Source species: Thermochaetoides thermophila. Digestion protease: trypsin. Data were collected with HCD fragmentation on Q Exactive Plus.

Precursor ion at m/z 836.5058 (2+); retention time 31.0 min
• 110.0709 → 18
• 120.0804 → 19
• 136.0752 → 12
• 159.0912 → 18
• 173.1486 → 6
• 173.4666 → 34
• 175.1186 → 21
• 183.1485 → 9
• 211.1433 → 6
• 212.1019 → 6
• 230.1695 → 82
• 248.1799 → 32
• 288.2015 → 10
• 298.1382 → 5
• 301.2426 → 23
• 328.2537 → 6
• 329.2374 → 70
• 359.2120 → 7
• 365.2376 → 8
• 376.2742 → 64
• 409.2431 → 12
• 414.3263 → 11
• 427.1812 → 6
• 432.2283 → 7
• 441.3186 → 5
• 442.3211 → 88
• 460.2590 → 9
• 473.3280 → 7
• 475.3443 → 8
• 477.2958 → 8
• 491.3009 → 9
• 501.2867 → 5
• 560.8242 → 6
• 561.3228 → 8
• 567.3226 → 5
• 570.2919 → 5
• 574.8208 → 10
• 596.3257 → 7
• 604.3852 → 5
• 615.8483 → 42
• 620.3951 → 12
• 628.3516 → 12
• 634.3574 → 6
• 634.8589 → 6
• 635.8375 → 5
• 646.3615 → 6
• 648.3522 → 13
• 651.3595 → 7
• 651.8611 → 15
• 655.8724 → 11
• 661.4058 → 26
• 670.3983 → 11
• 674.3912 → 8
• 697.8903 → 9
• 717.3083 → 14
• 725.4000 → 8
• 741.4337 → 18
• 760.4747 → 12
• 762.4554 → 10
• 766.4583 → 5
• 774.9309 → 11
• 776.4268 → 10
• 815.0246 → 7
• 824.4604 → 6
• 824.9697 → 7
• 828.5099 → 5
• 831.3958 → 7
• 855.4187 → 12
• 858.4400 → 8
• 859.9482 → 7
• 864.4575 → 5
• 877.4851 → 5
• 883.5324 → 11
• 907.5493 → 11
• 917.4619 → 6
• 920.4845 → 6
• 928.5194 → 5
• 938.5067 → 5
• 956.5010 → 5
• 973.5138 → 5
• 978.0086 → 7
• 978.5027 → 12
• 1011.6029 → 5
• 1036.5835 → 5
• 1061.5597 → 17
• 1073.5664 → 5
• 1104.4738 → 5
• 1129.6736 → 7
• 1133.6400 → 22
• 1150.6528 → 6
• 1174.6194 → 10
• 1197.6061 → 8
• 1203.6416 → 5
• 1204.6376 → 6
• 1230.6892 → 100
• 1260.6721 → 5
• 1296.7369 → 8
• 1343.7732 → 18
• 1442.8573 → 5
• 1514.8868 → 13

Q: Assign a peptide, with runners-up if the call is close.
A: [TMT6plex]-VLPPEFVGLDK[TMT6plex], 0.99

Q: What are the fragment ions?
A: 376.2742 (y1), 491.3009 (y2), 604.3852 (y3), 661.4058 (y4), 760.4747 (y5), 907.5493 (y6), 1036.5835 (y7), 1133.6400 (y8), 567.3226 (y8^2), 1230.6892 (y9), 615.8483 (y9^2), 1343.7732 (y10), 329.2374 (b1), 442.3211 (b2), 1011.6029 (b7), 1296.7369 (b10), 301.2426 (a1), 414.3263 (a2), 183.1485 (internal LP-CO), 211.1433 (internal LP), 570.2919 (internal PPEFV), 120.0804 (immonium F), 230.1695 (intact tag)